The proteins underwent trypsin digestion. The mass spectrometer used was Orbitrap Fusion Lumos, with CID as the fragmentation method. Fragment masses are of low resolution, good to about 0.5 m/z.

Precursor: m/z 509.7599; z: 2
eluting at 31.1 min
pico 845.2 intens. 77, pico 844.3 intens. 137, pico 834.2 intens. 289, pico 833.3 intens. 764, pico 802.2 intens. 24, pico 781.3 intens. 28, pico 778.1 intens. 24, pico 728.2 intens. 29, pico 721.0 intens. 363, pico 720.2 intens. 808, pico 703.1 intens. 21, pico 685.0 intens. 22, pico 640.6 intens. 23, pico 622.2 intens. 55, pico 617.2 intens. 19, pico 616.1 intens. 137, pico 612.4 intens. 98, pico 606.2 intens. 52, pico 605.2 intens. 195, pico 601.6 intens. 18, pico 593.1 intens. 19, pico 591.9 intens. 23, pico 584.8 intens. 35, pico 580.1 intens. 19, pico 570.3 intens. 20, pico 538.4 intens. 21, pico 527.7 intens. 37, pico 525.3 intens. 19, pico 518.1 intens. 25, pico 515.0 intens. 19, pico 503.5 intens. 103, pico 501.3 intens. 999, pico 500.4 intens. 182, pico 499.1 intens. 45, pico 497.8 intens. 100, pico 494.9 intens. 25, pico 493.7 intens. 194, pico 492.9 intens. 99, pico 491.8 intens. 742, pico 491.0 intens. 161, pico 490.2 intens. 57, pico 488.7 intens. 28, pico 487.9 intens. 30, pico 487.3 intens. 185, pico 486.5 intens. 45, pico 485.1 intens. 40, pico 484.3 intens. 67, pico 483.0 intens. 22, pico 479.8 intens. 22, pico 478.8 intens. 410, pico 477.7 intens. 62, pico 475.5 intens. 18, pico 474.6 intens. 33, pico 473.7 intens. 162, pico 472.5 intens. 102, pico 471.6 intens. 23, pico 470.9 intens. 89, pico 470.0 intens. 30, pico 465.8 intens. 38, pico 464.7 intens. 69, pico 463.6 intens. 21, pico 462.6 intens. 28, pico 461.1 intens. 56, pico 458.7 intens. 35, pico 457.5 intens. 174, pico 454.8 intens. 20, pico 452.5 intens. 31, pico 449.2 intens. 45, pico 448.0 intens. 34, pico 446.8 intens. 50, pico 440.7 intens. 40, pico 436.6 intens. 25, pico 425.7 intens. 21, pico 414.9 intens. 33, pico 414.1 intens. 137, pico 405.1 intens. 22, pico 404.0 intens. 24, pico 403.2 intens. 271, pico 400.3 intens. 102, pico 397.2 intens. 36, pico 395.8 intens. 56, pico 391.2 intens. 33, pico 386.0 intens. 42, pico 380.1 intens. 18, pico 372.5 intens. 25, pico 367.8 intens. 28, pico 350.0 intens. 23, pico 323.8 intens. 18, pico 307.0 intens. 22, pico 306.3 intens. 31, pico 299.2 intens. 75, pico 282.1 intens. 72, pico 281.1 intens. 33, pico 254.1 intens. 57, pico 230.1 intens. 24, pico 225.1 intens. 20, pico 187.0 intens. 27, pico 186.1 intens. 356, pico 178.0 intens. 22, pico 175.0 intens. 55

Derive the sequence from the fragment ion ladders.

Precursor neutral mass is 1017.505 Da (m/z 509.7599, charge state 2+).

y ladder from the C-terminus, baseline water + proton = 19.018:
y1 175.0: +156.0 = R
y3 403.2: +228.2 = a gap that could be D + L/I, or E + V, or M + P, or N + N
y4 518.1: +114.9 = D
y5 605.2: +87.1 = S
y6 720.2: +115.0 = D
y7 833.3: +113.1 = L/I
How far from the last y ion to MH+? 185.2 = K/Q with the terminal +57.02

Series: b; read from: N-terminus; start: a proton (1.007):
b1 186.1: +185.1 = K/Q with the terminal +57.02
b2 299.2: +113.1 = L/I
b3 414.1: +114.9 = D
b5 616.1: +202.0 = a gap that could be A + M, or D + S, or T + T
b7 844.3: +228.2 = a gap that could be D + L/I, or E + V, or M + P, or N + N
From the last b ion to the whole peptide (MH+, less water): 156.2 = R

So far the sequence reads [Carbamidomethyl]-(K/Q)LDSD<228.2>R, with masses in place of the unread parts. I and L are not distinguished.

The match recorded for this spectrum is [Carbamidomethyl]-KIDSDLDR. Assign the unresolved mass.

228.2 = LD (calculated 228.111)
The whole peptide comes to 1017.509 Da, against 1017.505 measured.

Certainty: 90%
Labelled peaks:
  720.2 y6
  833.3 y7
  721.0 y6 M+1
  186.1 b1
  834.2 y7 M+1
  403.2 y3
  605.2 y5
  414.1 b3
  616.1 b5
  844.3 b7
  845.2 b7 M+1
  299.2 b2
  282.1 b2-NH3
  175.0 y1
  606.2 y5 M+1
  281.1 b2-H2O
  414.9 b3 M+1
  518.1 y4
  404.0 y3 M+1
  617.2 b5 M+1